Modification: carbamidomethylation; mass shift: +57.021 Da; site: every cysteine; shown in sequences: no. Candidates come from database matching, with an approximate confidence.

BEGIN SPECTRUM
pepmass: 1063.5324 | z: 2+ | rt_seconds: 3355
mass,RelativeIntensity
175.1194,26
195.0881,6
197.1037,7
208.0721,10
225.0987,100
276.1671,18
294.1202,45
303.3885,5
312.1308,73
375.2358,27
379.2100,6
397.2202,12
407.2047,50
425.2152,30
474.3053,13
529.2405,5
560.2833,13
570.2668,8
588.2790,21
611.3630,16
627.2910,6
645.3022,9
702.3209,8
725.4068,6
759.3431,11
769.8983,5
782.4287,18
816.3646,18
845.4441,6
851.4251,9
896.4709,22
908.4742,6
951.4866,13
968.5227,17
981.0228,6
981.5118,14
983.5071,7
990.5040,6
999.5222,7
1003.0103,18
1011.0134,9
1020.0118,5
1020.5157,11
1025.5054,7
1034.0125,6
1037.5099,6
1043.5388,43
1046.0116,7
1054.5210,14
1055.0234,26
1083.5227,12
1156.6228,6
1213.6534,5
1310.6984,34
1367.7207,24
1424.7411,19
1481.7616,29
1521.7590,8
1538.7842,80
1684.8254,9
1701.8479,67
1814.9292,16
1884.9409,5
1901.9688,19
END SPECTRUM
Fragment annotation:
- y1 +R, 175.1194
- y2 +T, 276.1671
- y3 +V, 375.2358
- y4 +V, 474.3053
- y5 +H, 611.3630
- y6 +N, 725.4068
- y7 +G, 782.4287
- y8 +N, 896.4709
- y9 +F, 1043.5388
- y10 +I, 1156.6228
- y11 +G, 1213.6534
- y12 +P, 1310.6984
- y13 +G, 1367.7207
- y14 +G, 1424.7411
- y15 +G, 1481.7616
- y16 +G, 1538.7842
- y16++, 769.8983
- y17 +Y, 1701.8479
- y17++, 851.4251
- y18 +I, 1814.9292
- y19 +S, 1901.9688
- y19++, 951.4866
- y20++ +H, 1020.0118
- b2 +SH, 225.0987
- b3 +S, 312.1308
- b4 +I, 425.2152
- b5 +Y, 588.2790
- b6 +G, 645.3022
- b7 +G, 702.3209
- b8 +G, 759.3431
- b9 +G, 816.3646
- b12 +PGI, 1083.5227
- y16-NH3, 1521.7590
- y17-NH3, 1684.8254
- y19-NH3, 1884.9409
- y20-H2O++, 1011.0134
- b3-H2O, 294.1202
- b4-H2O, 407.2047
- b5-H2O, 570.2668
- b6-H2O, 627.2910
- a2, 197.1037
- a4, 397.2202
- a5, 560.2833
- p-H2O++, 1054.5210
- p-NH3++, 1055.0234
- y20++ isotope, 1020.5157
Putative peptide: SHSIYGGGGPGIFNGNHVVTR
Reliability: 0.99
Elemental formula: C93H140N30O28
Monoisotopic mass: 2125.0453 Da
Cleavages seen: 20 of 20
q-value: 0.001

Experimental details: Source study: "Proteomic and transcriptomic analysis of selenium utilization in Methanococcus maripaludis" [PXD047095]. Taxon: Methanococcus maripaludis. Recorded for this sample: strain: JJ (DSM 2067); genome: CP026606; material: cells; medium: McSe medium. The digestion used trypsin. Note that the data were acquired on Q Exactive with HCD fragmentation.